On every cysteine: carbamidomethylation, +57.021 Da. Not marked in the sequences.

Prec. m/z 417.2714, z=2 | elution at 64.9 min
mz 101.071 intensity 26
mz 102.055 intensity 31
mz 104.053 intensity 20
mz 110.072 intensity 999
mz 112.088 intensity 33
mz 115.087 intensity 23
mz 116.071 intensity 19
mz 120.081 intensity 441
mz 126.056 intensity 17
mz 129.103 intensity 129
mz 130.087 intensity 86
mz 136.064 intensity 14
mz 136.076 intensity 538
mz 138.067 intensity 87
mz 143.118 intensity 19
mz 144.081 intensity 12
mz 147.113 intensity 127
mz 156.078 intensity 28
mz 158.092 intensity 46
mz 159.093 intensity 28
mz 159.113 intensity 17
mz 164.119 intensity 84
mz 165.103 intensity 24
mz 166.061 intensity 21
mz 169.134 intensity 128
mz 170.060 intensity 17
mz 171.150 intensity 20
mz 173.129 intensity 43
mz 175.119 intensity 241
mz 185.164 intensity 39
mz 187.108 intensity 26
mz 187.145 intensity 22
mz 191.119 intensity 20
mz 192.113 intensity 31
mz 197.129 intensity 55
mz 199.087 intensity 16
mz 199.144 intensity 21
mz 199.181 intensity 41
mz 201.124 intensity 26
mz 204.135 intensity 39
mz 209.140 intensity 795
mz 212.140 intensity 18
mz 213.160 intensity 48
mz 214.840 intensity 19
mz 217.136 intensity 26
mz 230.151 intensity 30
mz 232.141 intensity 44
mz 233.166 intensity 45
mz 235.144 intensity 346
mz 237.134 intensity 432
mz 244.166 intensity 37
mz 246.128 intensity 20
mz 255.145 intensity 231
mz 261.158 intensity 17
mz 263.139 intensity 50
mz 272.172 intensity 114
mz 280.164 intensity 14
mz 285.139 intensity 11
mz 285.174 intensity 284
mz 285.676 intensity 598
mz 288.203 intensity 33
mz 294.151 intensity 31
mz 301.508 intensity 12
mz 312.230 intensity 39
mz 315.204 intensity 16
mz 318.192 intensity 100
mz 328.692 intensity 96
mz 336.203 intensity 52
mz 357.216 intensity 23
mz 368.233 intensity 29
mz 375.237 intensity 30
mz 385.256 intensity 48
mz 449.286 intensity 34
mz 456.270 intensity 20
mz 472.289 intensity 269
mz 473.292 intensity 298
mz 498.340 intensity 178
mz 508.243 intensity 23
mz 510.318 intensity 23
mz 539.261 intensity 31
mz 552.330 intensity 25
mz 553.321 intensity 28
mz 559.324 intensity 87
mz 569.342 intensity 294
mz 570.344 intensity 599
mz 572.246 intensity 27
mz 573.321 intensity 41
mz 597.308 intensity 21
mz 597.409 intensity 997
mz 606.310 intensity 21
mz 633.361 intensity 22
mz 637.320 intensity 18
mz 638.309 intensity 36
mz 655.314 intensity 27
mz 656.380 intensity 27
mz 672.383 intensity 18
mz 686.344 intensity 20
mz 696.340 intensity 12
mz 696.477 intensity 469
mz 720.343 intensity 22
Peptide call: HVVPIIR
Estimated confidence: medium, 80%
Lower-ranked matches: HVVIPIR - very low, 15%
The peaks leave doubt about the order of one residue pair.
Measured neutral mass: 832.528 Da
Identified fragments (best match): 110.072 imm H; 597.409 y5; 209.140 a2; 696.477 y6; 237.134 b2; 175.119 y1; 498.340 y4; 318.192 b3-H2O; 336.203 b3; 158.092 y1-NH3; 288.203 y2; 112.088 imm R-NH3

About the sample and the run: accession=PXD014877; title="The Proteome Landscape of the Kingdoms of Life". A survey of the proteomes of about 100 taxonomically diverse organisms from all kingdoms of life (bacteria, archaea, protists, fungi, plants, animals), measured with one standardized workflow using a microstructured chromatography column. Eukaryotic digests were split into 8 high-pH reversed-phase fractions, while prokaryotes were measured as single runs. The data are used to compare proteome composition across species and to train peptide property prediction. The sample: organism: Gallus gallus; fraction: high-pH fraction 7. Proteins were digested with trypsin. The mass spectrometer used was Q Exactive, with HCD as the fragmentation method.